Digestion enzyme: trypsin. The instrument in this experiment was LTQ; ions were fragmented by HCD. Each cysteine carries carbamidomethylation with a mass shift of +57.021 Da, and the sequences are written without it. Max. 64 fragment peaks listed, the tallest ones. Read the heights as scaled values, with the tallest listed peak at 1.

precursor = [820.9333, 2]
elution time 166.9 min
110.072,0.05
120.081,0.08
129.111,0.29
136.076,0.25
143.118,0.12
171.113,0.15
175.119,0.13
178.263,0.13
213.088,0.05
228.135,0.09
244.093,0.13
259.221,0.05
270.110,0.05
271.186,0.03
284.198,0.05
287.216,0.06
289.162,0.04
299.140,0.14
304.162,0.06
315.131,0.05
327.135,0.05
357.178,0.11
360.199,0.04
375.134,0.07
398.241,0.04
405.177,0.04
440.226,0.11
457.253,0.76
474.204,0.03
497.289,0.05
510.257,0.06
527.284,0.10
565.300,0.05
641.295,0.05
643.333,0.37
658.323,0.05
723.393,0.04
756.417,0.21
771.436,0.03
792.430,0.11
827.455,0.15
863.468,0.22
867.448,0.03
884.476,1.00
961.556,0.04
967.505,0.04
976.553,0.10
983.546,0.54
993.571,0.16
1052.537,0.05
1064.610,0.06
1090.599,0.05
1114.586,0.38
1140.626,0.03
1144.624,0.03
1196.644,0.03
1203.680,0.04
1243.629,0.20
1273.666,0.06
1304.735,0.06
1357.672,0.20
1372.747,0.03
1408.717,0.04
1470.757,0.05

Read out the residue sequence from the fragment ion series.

The precursor appears at m/z 820.9333 with charge 2+; its neutral mass is 1639.852 Da.

y ladder (C-terminus first), start = water + proton (19.018):
y1 175.119: +156.101 = R
y2 289.162: +114.043 = N
y3 360.199: +71.037 = A
y4 457.253: +97.054 = P
y5 643.333: +186.080 = W
y6 756.417: +113.084 = L/I
y7 827.455: +71.038 = A
y8 884.476: +57.021 = G
y9 983.546: +99.070 = V
y10 1114.586: +131.040 = M
y11 1243.629: +129.043 = E
y12 1357.672: +114.043 = N
y13 1470.757: +113.085 = L/I
Last y ion to MH+: 170.10 = possibly A + V, or G + L/I (order not shown)

Series: b; read from: N-terminus; start: a proton (1.007):
b2 171.113: +170.106 = possibly A + V, or G + L/I (order not shown)
b3 284.198: +113.085 = L/I
b4 398.241: +114.043 = N
b5 527.284: +129.043 = E
b6 658.323: +131.039 = M

Partial sequence: [gap 170.106]LNEMVGALWPANR. Mass does not tell L from I, so L stands for either.

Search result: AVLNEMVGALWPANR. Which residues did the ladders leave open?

170.106 = AV (calculated 170.106)
The peptide's calculated mass is 1639.850 Da.

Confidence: almost certain
Marked peaks:
a(2)	143.118
b(2)	171.113
y(1)	175.119
int. LN	228.135
int. NE	244.093
b(3)	284.198
y(2)	289.162
int. LNE	357.178
y(3)	360.199
int. NEM	375.134
b(4)	398.241
y(4)-NH3	440.226
y(4)	457.253
int. NEMV	474.204
b(5)-NH3	510.257
b(5)	527.284
b(6)-NH3	641.295
y(5)	643.333
b(6)	658.323
y(6)	756.417
y(7)	827.455
b(9)-H2O	867.448
y(8)	884.476
y(9)	983.546
y(10)	1114.586
y(11)	1243.629
y(12)	1357.672
y(13)	1470.757